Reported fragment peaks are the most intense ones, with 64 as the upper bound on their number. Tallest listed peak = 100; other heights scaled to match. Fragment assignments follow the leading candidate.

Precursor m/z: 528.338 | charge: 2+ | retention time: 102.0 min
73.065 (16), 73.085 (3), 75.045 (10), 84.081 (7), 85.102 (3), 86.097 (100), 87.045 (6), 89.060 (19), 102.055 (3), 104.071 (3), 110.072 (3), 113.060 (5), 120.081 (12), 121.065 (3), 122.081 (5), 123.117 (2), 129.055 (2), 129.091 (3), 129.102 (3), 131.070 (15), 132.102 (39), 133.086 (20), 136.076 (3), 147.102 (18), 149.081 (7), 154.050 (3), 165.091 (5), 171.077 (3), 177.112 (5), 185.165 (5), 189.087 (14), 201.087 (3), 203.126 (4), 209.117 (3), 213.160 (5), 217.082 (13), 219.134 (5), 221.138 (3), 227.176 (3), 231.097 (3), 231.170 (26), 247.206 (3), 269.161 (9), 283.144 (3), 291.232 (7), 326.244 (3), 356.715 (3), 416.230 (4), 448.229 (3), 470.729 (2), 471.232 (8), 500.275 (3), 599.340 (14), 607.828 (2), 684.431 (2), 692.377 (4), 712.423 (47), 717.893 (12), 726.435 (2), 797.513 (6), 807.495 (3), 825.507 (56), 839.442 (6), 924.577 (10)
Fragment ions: y1 +L = 132.102 | y2 +V = 231.170 | b4 = 500.275 | b5 +V = 599.340 | b6 +L = 712.423 | b6^2+ = 356.715 | b7 +L = 825.507 | b8 +V = 924.577 | y2-H2O = 213.160 | y3-H2O = 326.244 | b7-H2O = 807.495 | a6 = 684.431 | a7 = 797.513 | internal LL = 227.176 | immonium K-NH3 = 84.081 | immonium L/I = 86.097 | immonium E = 102.055
Proposed sequence: KEELVLLVL
How sure: 98%
Formula: C50H90N10O14 | Calculated monoisotopic mass: 1054.6638 Da | Share of listed intensity explained: 53% | Cleavages seen: 5 of 8 | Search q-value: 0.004 | Protein: E3 ubiquitin-protein ligase rififylin (RFFL, Q8WZ73) | Position in protein: 126-134 | Residues whose order the peaks leave open: K1-L4

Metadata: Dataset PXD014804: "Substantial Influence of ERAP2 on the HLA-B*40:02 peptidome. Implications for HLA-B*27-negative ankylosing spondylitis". Taxon: Homo sapiens. Conditions of this sample: strain: HMy2.C1R transfected with HLA-B*40:02; material: B lymphoblastoid cells; extract: HLA class I-bound peptides (W6/32 immunoaffinity, acid elution). Was there a digestion step? No, the peptides were measured without protease treatment. Instrument used: Q Exactive. Fragmentation used: HCD.